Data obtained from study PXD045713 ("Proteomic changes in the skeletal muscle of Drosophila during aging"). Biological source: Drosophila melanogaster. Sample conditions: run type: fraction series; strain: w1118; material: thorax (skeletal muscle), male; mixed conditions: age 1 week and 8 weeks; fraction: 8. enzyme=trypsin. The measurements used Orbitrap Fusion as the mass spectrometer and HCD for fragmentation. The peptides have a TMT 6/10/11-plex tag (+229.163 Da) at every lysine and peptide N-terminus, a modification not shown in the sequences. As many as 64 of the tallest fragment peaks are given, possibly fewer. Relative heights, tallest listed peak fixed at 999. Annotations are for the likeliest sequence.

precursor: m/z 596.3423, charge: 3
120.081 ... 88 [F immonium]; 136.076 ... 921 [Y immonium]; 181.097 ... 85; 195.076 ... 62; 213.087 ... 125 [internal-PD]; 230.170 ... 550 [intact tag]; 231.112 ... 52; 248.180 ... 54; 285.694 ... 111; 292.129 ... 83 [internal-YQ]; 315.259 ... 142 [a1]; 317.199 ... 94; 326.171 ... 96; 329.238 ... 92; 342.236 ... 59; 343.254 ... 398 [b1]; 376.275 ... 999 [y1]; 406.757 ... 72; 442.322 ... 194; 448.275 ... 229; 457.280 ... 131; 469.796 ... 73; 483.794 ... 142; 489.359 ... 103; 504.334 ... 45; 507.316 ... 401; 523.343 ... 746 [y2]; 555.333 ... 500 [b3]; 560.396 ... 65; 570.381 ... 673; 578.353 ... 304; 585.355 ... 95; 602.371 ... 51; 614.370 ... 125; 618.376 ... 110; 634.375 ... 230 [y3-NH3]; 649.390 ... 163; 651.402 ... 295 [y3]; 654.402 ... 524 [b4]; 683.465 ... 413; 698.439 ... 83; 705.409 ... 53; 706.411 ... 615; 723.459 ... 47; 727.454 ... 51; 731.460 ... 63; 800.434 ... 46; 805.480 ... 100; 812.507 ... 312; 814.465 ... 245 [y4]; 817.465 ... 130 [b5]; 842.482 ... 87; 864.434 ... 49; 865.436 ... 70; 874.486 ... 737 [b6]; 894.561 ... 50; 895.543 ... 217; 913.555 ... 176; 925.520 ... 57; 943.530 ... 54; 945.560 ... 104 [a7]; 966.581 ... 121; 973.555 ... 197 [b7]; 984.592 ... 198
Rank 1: IPDVYGVYQFK
Estimated probability: 99%
Alternatives: none close
Chemical formula: C81[13C]8H133N15[15N]2O21 | Calculated monoisotopic mass: 1786.0071 Da | Mass error: -1.1 ppm | Matched intensity: 52% | Bonds covered: 9 of 10 | From protein: Dolichyl-diphosphooligosaccharide--protein glycosyltransferase 48 kDa subunit (Ost48, Q24319) | Protein positions: 365-375 | Observed mass: 1786.005 Da | Residues whose order the peaks leave open: P2-D3
Likely interfering peptide: VIQLETAVGAAMK [z=3] - b2 442.322, y2 507.316, b3 570.381, y3 578.353, y4 649.390, b4 683.465, y5 706.411, y6 805.480, b5 812.507, b6 913.555, b7 984.592